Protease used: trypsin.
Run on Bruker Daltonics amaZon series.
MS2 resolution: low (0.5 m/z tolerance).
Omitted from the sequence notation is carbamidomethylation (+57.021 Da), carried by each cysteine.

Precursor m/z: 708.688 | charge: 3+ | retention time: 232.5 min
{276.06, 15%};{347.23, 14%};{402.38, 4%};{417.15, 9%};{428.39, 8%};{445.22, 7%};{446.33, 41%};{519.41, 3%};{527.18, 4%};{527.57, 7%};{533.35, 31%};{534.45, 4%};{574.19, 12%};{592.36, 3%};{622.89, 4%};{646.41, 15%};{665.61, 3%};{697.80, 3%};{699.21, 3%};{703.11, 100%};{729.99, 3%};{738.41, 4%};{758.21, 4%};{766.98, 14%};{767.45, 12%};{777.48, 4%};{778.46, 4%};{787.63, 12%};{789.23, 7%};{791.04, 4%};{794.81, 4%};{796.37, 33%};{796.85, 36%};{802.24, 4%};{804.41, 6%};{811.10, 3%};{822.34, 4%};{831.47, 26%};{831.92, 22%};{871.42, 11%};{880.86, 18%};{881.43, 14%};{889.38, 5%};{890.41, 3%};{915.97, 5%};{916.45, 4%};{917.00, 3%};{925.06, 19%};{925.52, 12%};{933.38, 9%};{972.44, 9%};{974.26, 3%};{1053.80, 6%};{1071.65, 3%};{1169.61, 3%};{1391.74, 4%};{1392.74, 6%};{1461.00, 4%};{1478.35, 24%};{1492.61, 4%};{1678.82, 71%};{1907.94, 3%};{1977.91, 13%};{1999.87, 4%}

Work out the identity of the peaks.
276.06 (y2), 347.23 (y3), 446.33 (y4), 533.35 (y5), 646.41 (y6), 777.48 (y7), 766.98 (y14^2), 831.47 (y15^2), 933.38 (y17^2), 592.36 (b5), 802.24 (b7), 972.44 (b9), 1071.65 (b10), 796.85 (b14^2), 1678.82 (b15), 1977.91 (b18), 445.22 (b4-18), 574.19 (b5-18), 787.63 (b14-18^2), 915.97 (b17-18^2), 880.86 (b16-18^2 or b16-17^2), 703.11 (precursor-18^3), 534.45 (y5 isotope)

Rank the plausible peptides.
EEGFEPIAVVFEMISVAEK (99%)

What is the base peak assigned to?
The ion precursor-18^3 accounts for m/z 703.11: the whole peptide after loss of water.